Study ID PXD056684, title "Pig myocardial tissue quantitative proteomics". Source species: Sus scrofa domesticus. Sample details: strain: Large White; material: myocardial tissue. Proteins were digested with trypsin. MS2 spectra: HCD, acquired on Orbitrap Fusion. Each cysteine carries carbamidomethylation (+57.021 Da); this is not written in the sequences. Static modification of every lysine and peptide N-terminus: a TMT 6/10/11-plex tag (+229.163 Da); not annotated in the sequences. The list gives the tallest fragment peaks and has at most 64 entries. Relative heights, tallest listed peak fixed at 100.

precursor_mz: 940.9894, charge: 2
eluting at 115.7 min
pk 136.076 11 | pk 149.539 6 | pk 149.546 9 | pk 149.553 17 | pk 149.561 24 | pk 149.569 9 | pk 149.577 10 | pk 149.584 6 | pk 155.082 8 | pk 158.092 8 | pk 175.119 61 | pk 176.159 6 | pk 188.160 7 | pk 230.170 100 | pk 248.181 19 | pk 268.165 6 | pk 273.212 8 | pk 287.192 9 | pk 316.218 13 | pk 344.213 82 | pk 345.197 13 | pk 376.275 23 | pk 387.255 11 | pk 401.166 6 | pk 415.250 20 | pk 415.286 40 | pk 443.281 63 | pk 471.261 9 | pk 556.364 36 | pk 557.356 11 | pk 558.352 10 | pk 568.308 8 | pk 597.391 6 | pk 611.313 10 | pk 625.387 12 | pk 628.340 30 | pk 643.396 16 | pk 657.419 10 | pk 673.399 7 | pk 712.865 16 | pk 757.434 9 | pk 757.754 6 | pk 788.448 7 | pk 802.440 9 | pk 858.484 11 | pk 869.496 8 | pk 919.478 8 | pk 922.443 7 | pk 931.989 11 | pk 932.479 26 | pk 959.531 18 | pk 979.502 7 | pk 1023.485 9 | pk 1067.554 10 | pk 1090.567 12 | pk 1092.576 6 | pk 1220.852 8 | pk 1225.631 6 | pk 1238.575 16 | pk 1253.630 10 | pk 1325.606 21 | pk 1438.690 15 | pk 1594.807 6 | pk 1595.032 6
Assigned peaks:
  175.119 y_1
  628.340 y_6
  922.443 y_8
  1023.485 y_9
  1238.575 y_12
  1325.606 y_13
  1438.690 y_14
  344.213 b_1
  443.281 b_2
  556.364 b_3
  643.396 b_4
  757.434 b_6
  858.484 b_7
  959.531 b_8
  1090.567 b_9
  1253.630 b_10
  158.092 y_1-NH3
  611.313 y_6-NH3
  625.387 b_4-H2O
  316.218 a_1
  415.286 a_2
  1225.631 a_10
  931.989 precursor-H2O^2
  932.479 precursor-NH3^2
  155.082 int. PG
  268.165 int. PGI
  136.076 immonium Y
  230.170 tag ion
Best candidate: NVLSGGTTMYPGIADR - secure, 99%
PTMs: only the fixed ones | Theoretical neutral mass: 1879.9665 Da | Error: -1.2 ppm | Explained intensity: 65% | Bonds covered: 10 of 15 | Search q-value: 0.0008 | Observed mass: 1879.964 Da